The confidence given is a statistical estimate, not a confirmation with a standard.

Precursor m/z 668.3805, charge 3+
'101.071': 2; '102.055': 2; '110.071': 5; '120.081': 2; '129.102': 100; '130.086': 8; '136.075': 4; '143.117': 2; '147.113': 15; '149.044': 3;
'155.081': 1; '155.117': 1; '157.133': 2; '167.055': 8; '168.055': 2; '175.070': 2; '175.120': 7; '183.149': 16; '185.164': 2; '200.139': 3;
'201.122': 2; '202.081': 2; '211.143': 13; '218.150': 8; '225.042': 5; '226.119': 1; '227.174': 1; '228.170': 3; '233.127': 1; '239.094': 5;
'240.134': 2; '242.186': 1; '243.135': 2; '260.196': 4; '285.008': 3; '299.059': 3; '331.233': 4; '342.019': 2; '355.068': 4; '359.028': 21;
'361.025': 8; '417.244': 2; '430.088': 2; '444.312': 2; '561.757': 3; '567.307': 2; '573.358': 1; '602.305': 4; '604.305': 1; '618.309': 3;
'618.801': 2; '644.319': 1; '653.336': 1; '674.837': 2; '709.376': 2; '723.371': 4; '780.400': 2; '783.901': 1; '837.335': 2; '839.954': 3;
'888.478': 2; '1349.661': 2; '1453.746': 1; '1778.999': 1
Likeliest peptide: VKPLLNS[+27.9949]IRHEDELLAK
Estimated probability: 35%
Also possible: none
Fragment ions: E immonium = 102.055, H immonium = 110.071, y1-H2O = 129.102, y1-NH3 = 130.086, y1 = 147.113, y2-H2O = 200.139, y2-NH3 = 201.122, b2-NH3 = 211.143, y2 = 218.150, b2 = 228.170, y3 = 331.233, y4 = 444.312, y5 = 573.358, b13++ = 780.400, y14++ = 839.954, y15++ = 888.478

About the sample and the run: Taxon: Mus musculus. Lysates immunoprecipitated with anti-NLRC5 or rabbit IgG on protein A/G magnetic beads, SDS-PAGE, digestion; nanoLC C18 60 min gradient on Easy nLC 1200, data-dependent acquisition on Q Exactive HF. Proteolytic enzyme: trypsin. MS/MS on Q Exactive HF, fragmentation by HCD.